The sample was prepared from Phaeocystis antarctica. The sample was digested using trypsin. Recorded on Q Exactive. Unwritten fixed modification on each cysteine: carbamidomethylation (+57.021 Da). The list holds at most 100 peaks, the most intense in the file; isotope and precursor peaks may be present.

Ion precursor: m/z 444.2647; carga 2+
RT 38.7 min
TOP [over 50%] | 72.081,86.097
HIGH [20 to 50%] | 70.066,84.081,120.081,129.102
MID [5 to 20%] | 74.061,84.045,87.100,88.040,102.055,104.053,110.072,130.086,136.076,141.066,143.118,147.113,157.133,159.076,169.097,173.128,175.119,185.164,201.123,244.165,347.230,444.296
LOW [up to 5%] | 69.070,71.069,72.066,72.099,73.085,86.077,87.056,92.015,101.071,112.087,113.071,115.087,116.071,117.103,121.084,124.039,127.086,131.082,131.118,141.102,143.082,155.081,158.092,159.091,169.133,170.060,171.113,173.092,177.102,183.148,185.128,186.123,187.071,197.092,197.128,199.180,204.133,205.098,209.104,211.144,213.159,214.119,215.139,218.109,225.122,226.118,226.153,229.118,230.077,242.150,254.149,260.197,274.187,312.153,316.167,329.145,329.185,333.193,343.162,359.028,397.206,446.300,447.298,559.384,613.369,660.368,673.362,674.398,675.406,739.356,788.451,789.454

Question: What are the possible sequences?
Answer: VNDLVSLK
ID confidence: near certain
Other contenders: -

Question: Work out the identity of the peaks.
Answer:
y1 147.113
y2 260.197
y3 347.230
y4 446.300
y5 559.384
y6 674.398
y7 788.451
b2 214.119
b3 329.145
y1-H2O 129.102
y1-NH3 130.086
y4-NH3²⁺ 215.139
b2-NH3 197.092
a2 186.123
internal-SL-CO 173.128
internal-LV-CO 185.164
internal-SL 201.123
internal-LV 213.159
internal-DL 229.118
internal-ND 230.077
internal-NDL 343.162
immonium V 72.081
immonium K-NH3 84.081
immonium L/I 86.097
immonium N 87.056
immonium D 88.040
immonium V isotope 73.085
immonium L/I isotope 87.100
y6 isotope 675.406
y7 isotope 789.454